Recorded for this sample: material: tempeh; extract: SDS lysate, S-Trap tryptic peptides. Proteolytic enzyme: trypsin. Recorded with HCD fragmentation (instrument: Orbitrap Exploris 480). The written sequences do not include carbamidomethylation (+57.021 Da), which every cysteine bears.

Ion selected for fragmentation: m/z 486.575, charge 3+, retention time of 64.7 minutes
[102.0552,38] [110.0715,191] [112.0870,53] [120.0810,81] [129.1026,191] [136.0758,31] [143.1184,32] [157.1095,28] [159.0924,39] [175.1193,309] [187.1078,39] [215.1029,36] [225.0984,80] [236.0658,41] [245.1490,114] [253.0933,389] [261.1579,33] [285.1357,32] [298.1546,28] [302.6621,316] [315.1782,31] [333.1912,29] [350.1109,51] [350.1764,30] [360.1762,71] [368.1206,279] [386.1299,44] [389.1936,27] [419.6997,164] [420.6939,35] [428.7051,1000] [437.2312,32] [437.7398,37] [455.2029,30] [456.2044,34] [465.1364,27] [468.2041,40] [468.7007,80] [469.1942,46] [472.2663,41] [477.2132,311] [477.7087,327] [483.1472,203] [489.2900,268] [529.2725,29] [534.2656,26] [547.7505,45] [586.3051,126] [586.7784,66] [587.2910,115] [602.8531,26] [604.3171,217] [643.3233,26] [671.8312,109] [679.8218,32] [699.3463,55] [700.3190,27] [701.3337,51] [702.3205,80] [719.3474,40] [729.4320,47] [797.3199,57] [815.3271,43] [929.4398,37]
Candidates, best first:
  VDWKETPEAHVF, probability 50%
Ion assignments:
102.0552  imm E
110.0715  imm H
120.0810  imm F
159.0924  imm W
187.1078  a2
215.1029  b2
350.1764  y6++
529.2725  b4
534.2656  int. PEAHV
679.8218  y11++
699.3463  y6
929.4398  y8